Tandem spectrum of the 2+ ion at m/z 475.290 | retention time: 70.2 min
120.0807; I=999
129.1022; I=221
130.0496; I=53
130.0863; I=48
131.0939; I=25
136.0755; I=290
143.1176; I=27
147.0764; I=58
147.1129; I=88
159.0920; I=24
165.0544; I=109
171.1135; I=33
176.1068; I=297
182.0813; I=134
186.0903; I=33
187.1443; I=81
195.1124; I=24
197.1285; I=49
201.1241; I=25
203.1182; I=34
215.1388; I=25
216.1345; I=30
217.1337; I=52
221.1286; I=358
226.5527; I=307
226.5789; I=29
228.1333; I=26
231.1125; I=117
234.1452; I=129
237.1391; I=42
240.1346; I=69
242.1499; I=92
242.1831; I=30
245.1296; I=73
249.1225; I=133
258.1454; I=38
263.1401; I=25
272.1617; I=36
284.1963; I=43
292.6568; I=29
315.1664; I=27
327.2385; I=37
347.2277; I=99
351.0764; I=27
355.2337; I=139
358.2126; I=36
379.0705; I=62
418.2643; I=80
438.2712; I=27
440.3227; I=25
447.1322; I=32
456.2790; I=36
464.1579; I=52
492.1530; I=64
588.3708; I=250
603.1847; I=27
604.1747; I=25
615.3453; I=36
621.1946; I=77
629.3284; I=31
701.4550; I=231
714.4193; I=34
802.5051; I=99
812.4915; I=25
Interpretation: FTLGIAISK (confidence 99%)
PTMs: none
Elemental formula: C45H76N10O12
Explained intensity: 58%
Bonds covered: 7 of 8
Protein match: DUF3187 family protein (Ferpe_1441, H9UDB9)
Residues: 178-186
What each peak is: {"120.0807": "immonium F", "129.1022": "y1-H2O", "130.0863": "y1-NH3", "143.1176": "internal LG-CO", "147.1129": "y1", "171.1135": "internal LG", "187.1443": "internal TL-CO", "197.1285": "internal TL-H2O", "201.1241": "y4-NH3^2", "215.1388": "internal TL", "216.1345": "y2-H2O", "221.1286": "a2", "231.1125": "b2-H2O", "234.1452": "y2", "242.1499": "internal GIA", "249.1225": "b2", "272.1617": "internal TLG", "284.1963": "internal LGI", "347.2277": "y3", "355.2337": "internal LGIA", "418.2643": "y4", "588.3708": "y6", "701.4550": "y7", "802.5051": "y8"}

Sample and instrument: Species of origin: Fervidobacterium pennivorans DSM 9078. The sample: strain: DSM 9078; genome: CP003260. Proteins were proteolysed with trypsin. The instrument was Orbitrap Exploris 480.